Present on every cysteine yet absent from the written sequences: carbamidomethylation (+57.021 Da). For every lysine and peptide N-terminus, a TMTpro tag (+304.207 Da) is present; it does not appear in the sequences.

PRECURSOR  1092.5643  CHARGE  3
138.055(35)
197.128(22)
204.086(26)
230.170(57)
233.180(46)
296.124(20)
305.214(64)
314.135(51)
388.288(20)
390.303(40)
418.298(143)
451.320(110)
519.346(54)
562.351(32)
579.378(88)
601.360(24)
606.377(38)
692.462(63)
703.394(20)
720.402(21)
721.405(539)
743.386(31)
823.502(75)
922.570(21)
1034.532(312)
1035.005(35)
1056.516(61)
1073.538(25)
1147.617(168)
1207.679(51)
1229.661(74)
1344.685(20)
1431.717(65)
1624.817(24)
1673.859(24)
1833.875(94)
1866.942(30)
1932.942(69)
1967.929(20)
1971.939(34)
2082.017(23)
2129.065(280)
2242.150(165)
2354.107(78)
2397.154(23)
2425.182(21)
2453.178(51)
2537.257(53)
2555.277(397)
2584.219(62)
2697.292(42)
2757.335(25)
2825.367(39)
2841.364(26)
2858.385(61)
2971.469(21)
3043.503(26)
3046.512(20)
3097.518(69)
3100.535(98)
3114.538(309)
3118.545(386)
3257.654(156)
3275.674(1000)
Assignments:
| m/z | ion |
|---|---|
| 197.128 | int PV |
| 296.124 | int DPT-H2O |
| 305.214 | cleaved tag |
| 314.135 | int DPT |
| 390.303 | a1 |
| 418.298 | b1 |
| 451.320 | y1 |
| 519.346 | b2 |
| 562.351 | y2-NH3 |
| 579.378 | y2 |
| 606.377 | b3 |
| 692.462 | y3 |
| 703.394 | b4-H2O |
| 721.405 | b4 |
| 823.502 | y4 |
| 922.570 | y5 |
| 1034.532 | b7 |
| 1056.516 | y16-NH3++ |
| 1147.617 | b8 |
| 1207.679 | y8 |
| 1673.859 | y12 |
| 1833.875 | y13 |
| 1866.942 | b14 |
| 1932.942 | y14 |
| 2129.065 | y16 |
| 2242.150 | y17 |
| 2354.107 | b19 |
| 2425.182 | a20 |
| 2453.178 | b20 |
| 2537.257 | y20-H2O |
| 2555.277 | y20 |
| 2584.219 | b21 |
| 2697.292 | b22 |
| 2757.335 | y22 |
| 2825.367 | b23 |
| 2841.364 | y23-NH3 |
| 2858.385 | y23 |
| 3275.674 | prec |
Proposed sequence: LTSDPTDIPVVCLESDNGNVMIQK with a sodium ion in place of a proton (+21.982 Da); the site is not settled - 0.90
Neutral mass: 3274.671 Da

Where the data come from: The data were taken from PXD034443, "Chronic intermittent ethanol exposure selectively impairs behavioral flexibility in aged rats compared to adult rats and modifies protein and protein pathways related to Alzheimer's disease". Origin (species): Rattus norvegicus. The sample: material: hippocampus; time: aged (70 weeks old at start); tmt mix: ethanol gavage and water gavage rats; fraction: 23. Proteolytic enzyme: trypsin. These spectra were measured on Q Exactive HF.